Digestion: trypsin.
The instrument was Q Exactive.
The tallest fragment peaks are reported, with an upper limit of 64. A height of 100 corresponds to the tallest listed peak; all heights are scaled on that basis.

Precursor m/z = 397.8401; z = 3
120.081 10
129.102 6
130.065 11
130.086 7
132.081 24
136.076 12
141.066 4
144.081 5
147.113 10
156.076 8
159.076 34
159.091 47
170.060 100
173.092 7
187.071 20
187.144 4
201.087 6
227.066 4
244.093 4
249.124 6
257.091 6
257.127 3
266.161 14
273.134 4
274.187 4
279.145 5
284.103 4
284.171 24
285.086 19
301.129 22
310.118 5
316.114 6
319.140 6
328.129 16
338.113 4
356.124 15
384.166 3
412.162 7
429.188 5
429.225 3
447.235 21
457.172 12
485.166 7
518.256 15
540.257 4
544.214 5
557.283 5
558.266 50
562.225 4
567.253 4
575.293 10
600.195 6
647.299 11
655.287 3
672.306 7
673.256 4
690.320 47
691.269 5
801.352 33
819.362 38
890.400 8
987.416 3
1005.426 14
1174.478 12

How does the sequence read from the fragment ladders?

The 3+ precursor at m/z 397.8401 corresponds to a neutral mass of 1190.498 Da.

y-ion ladder, read starting at the C-terminus, from H2O plus a proton (19.018):
y1 147.113: +128.095 = K
y2 284.171: +137.058 = H
y3 447.235: +163.064 = Y
y4 575.293: +128.058 = Q
y5 690.320: +115.027 = D
y6 819.362: +129.042 = E
y7 890.400: +71.038 = A
y8 1005.426: +115.026 = D
The gap from the last y ion to the whole peptide (MH+) is 186.08, which corresponds to W

Result: WDAEDQYHK, 1190.499 Da (calculated).

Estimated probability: 99%
Peak labels:
y_1 147.113
y_2 284.171
y_3 447.235
y_4 575.293
y_5 690.320
y_6 819.362
y_7 890.400
y_8 1005.426
y_1-H2O 129.102
y_1-NH3 130.086
y_2-H2O 266.161
y_3-H2O 429.225
y_4-H2O 557.283
y_4-NH3 558.266
y_5-H2O 672.306
y_6-H2O 801.352
y_8-H2O 987.416
b_2-H2O 284.103
internal DA-CO 159.076
internal AE-CO 173.092
internal DA 187.071
internal AE 201.087
internal DQ 244.093
internal YH-CO 273.134
internal YH 301.129
internal DAE 316.114
internal QYH 429.188
internal DQYH 544.214
Imm-Y 136.076
Imm-W 159.091